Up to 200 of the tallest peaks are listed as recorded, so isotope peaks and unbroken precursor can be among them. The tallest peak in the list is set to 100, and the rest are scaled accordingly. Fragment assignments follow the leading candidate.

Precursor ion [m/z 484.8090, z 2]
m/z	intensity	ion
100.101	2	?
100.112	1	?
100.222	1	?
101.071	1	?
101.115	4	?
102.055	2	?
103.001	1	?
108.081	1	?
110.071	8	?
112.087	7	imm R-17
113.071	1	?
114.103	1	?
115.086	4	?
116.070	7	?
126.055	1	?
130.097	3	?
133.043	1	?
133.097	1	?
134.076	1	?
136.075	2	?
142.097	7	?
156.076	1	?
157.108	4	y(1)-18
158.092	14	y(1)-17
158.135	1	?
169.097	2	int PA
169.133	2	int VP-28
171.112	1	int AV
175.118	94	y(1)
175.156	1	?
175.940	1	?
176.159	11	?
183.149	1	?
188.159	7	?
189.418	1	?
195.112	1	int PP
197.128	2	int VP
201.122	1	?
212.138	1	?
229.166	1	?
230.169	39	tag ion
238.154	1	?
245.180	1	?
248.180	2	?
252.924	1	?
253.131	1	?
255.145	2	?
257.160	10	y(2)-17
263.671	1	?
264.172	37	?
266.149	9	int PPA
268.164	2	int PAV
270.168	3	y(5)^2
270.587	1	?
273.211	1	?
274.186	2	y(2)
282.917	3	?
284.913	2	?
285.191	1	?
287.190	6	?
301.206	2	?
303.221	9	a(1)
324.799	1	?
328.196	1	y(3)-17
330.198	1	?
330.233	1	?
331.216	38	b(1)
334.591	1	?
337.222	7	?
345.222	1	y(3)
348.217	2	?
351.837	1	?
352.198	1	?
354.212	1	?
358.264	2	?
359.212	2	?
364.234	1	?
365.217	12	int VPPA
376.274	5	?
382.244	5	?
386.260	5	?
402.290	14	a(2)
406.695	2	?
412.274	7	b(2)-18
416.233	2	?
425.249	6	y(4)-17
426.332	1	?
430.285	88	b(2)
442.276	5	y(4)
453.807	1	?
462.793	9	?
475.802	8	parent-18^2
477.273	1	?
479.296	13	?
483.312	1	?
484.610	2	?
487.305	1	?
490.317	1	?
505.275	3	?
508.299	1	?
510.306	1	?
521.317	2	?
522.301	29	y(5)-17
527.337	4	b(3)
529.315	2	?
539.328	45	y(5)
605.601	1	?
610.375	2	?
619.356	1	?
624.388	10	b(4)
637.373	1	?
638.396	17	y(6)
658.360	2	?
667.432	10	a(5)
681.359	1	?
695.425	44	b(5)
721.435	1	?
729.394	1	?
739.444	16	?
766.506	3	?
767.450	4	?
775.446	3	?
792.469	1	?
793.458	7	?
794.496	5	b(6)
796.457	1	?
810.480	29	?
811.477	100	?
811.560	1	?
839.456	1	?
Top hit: [+229.1629]-TVPPAVR
Match confidence: 0.99
Formula: C41[13C]4H78N11[15N]O11
Error: +1.7 ppm
Bonds covered: 6 of 6
From protein: succinate dehydrogenase (NEMVEDRAFT_v1g113343, A7SCJ3)
Position in protein: 637-643
Protein's organism: Nematostella vectensis
Order taken from the database: none

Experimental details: Sample from Nematostella vectensis. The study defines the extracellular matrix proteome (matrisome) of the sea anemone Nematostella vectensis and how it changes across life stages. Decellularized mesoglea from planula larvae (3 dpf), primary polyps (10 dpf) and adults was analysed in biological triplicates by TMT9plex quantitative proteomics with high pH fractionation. Conditions of this sample: material: decellularized mesoglea (extracellular matrix). The proteins were cleaved with trypsin. Data acquired on Q Exactive.